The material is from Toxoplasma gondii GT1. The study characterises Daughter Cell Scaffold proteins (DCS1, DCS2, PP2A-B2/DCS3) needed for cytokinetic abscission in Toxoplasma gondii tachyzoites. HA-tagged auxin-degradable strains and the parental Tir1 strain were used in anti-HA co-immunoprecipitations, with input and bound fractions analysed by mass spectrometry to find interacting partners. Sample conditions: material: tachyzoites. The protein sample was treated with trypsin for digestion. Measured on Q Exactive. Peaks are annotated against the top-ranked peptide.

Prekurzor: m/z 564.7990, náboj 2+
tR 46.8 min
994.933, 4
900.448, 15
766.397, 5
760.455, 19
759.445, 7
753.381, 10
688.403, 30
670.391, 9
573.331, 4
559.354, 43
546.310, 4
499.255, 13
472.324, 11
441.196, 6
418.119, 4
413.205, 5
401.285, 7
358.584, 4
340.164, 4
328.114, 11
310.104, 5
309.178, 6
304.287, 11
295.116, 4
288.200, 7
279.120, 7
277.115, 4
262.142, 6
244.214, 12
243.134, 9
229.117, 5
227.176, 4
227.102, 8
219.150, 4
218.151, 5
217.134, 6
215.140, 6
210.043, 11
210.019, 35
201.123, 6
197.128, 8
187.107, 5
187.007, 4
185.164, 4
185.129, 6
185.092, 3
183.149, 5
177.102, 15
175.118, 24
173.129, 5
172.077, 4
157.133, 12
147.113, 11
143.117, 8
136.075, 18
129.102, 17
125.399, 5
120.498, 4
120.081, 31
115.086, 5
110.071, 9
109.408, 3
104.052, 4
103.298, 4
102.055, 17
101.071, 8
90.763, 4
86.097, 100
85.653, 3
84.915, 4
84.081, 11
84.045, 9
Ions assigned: 84.045 (a1), 86.097 (imm(L/I)), 101.071 (imm(Q)), 102.055 (imm(E)), 175.118 (y1), 288.200 (y2), 310.104 (b3-H2O), 328.114 (b3), 401.285 (y3), 441.196 (b4), 472.324 (y4), 559.354 (y5), 670.391 (y6-H2O), 688.403 (y6)
Call: [Gln->pyro-Glu]-QSELESALLR (99%)
Chemical formula: C48H81N13O18
Mass error: +1.1 ppm
Matched intensity: 38%
Bonds covered: 7 of 9
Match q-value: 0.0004
Protein match: Uncharacterized protein (TGGT1_254570, S7VVM5)
Measured neutral mass: 1127.583 Da